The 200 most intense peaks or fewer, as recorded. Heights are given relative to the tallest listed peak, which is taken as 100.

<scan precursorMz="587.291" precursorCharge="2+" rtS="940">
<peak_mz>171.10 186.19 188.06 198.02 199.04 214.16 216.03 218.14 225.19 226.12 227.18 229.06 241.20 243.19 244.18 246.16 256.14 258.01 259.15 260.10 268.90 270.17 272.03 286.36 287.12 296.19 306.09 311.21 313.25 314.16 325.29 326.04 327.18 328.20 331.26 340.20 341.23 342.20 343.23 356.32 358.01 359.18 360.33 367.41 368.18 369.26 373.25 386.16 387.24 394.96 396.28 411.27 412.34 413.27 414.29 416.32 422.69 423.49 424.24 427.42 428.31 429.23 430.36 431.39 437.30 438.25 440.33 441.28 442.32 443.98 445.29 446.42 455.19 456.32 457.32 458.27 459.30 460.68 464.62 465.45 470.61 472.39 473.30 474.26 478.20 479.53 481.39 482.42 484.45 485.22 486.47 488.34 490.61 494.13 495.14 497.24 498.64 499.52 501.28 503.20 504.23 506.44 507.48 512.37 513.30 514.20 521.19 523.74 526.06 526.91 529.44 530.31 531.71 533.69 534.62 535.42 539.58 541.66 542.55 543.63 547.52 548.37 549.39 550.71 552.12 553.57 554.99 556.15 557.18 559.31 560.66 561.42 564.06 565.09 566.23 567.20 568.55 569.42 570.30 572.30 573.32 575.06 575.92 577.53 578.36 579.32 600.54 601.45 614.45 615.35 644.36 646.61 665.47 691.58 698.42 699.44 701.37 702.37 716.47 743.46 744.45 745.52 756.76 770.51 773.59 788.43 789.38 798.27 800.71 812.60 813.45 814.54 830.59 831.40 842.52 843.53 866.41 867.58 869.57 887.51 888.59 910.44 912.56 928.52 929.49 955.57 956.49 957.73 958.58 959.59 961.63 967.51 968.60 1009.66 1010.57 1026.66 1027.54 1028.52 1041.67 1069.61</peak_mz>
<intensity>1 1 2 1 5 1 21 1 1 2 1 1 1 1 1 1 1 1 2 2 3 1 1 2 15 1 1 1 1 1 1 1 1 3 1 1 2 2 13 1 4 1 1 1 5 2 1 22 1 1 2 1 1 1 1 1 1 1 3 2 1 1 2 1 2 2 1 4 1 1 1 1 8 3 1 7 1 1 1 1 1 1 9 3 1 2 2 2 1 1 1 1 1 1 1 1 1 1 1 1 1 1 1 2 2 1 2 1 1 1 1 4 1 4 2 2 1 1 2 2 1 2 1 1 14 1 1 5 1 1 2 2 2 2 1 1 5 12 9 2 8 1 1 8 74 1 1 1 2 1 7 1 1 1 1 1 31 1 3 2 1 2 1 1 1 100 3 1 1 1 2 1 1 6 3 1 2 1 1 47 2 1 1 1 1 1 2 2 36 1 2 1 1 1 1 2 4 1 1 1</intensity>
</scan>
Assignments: 788.43 y8, 578.36 parent-H2O++, 887.51 y9, 958.58 y10, 701.37 y7, 386.16 b4, 216.03 b2, 287.12 b3, 343.23 y3, 473.30 b5, 573.32 y5, 455.19 b5-H2O, 458.27 y4, 644.36 y6, 831.40 b9, 199.04 b2-NH3, 368.18 b4-H2O, 1027.54 b11, 530.31 b6, 441.28 y4-NH3, 789.38 y8 iso1, 474.26 b5 iso1, 716.47 b8, 513.30 b6-NH3, 512.37 b6-H2O, 259.15 a3, 888.59 y9 iso1, 959.59 y10 iso1, 702.37 y7 iso1, 514.20 b6-NH3 iso1, 387.24 b4 iso1, 442.32 y4-NH3 iso1, 459.30 y4 iso1, 1028.52 b11 iso1
Suggested sequence: NTAVSGADDPVK [almost certain]
Elemental formula: C48H80N14O20; Theoretical neutral mass: 1172.5673 Da; Matched intensity: 65%; Cleavages seen: 9 of 11; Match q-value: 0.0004; From protein: Thiazole synthase (thiG, O31618); Location: 207-218; Neutral mass: 1172.567 Da; Residues the ladder does not order: N1-T2, P10-V11

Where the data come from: The sample is from Bacillus subtilis subsp. subtilis str. 168. Experimental condition: strain: 168 trp+; material: cells (intracellular proteins); extract: Lys-C digest; method: LTQ Orbitrap Elite, CID. These are CID spectra. MS2 resolution: low (0.5 m/z tolerance).